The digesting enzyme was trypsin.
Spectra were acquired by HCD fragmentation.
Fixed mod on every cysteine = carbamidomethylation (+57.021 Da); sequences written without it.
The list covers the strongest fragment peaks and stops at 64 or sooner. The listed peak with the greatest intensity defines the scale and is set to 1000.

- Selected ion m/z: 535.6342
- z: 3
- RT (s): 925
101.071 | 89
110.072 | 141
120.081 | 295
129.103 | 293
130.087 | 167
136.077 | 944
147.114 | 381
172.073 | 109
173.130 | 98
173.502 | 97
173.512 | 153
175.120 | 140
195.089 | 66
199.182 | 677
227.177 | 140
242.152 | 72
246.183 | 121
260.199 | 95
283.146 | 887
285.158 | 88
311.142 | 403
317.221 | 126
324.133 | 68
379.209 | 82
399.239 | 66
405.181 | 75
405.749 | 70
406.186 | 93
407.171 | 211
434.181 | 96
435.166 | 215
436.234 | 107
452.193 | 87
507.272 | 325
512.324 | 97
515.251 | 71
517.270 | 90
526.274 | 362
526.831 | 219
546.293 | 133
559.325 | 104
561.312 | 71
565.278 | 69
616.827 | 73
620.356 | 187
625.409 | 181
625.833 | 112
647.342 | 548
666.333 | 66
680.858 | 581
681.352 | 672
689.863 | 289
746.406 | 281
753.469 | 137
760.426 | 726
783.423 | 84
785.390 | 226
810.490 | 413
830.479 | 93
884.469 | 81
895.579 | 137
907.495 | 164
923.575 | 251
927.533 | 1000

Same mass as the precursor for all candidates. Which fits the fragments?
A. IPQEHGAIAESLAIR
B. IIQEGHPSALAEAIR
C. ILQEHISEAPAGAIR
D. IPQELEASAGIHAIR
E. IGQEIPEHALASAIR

Answer: B
Per candidate, the matched b and y ions number 2 for A, 9 for B, 7 for C, 2 for D and 2 for E.

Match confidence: 0.99
Ion assignments:
mz,ion
101.071,Q immonium
110.072,H immonium
175.120,y1
199.182,a2
227.177,b2
324.133,int EGH
379.209,b7-H2O 2+
452.193,int QEGH
559.325,y5
561.312,y11 2+
616.827,y12-H2O 2+
625.833,y12 2+
680.858,y13-H2O 2+
681.352,y13-NH3 2+
689.863,y13 2+
746.406,y14 2+
830.479,y8
927.533,y9
Probable co-eluting peptide: RIEIIQGLK [z=2] - y1 147.114, y2 260.199, y3 317.221, b3 399.239, b4 512.324, b5 625.409, b6 753.469, b7 810.490, b8 923.575